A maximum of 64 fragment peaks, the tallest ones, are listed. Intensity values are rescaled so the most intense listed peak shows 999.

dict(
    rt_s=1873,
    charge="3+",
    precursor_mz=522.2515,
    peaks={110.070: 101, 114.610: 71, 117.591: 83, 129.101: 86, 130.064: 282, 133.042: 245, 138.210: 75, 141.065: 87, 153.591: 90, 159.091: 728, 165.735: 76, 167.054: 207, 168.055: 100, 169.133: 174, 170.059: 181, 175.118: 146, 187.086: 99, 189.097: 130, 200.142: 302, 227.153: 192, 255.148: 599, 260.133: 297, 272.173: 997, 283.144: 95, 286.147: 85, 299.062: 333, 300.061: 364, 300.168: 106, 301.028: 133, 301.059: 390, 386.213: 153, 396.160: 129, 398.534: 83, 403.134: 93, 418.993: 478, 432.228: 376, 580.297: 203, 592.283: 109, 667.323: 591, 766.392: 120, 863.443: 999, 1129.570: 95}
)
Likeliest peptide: WLAGGGC[+57.0215]PVSGHNPR 0.99
PTMs: carbamidomethylation on C7
Formula: C67H101N23O19S
Error: -2.4 ppm
Matched intensity: 49%
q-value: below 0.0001
Protein: Putative Cytochrome P450 (NITMOv2_0520, A0A0K2G7L5)
Protein's organism: Nitrospira moscoviensis
Neutral mass: 1563.733 Da
Order taken from the database: W1-L2, A3-C7, G11-H12
Matched peaks:
110.070	H immonium
133.042	C(cam) immonium
159.091	W immonium
175.118	y1
272.173	y2
300.168	b2
386.213	y3
396.160	SGHN internal
432.228	y8++
580.297	y5
592.283	PVSGHN internal
667.323	y6
766.392	y7
863.443	y8

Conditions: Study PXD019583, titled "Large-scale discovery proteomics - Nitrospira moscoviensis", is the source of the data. The origin of the sample is Nitrospira moscoviensis. The digesting enzyme was trypsin. These spectra were measured on Q Exactive.